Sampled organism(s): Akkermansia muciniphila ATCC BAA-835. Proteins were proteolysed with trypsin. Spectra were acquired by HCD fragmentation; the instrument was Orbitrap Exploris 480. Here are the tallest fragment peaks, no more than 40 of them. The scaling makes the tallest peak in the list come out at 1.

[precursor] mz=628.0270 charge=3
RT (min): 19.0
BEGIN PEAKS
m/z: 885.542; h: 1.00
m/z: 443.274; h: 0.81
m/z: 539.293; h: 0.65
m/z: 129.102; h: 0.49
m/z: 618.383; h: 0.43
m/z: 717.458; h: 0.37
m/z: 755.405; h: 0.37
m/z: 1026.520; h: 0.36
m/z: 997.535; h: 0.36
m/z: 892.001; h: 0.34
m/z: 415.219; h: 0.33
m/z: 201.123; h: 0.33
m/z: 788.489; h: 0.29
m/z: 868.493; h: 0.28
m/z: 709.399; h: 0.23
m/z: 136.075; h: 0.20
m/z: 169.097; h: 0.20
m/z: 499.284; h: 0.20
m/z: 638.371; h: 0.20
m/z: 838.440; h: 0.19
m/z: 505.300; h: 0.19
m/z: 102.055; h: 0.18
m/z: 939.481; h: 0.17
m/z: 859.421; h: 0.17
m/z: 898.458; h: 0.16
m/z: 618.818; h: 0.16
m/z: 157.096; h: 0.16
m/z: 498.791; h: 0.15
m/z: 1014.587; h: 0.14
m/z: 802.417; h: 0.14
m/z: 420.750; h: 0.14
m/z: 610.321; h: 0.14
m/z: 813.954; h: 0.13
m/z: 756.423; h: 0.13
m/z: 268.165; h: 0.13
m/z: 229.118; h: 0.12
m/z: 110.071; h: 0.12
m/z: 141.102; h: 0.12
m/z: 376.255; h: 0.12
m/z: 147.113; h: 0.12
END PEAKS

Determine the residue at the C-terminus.
Lysine [K].

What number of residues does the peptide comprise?
A total of 18 residues.

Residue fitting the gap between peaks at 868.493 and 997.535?
The separation is 129.042, consistent with glutamate (E) at residue mass 129.043.

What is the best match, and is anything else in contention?
VGVDQKGAIEPAVLEKTK [99%]

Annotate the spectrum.
102.055 (Imm-E), 129.102 (a2+), 141.102 (internal PA-CO), 147.113 (y1+), 157.096 (b2+), 169.097 (internal PA), 268.165 (internal PAV), 376.255 (y3+), 443.274 (y8++), 498.791 (y9-H2O++), 499.284 (y9-NH3++), 505.300 (y4+), 610.321 (b6-NH3+), 618.383 (y5+), 717.458 (y6+), 755.405 (b8+), 788.489 (y7+), 813.954 (y15++), 868.493 (b9+), 885.542 (y8+), 892.001 (y17++), 997.535 (b10+), 1014.587 (y9+)

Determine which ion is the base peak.
Ion: y8+. m/z: 885.542. Corresponds to the last 8 residues (PAVLEKTK), charge 1+.

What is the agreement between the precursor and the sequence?
Taking 628.0263 as the calculated m/z, the error equals +1.1 ppm.

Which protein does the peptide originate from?
ATP-dependent 6-phosphofructokinase (pfkA, B2UL30), residues 83 to 100.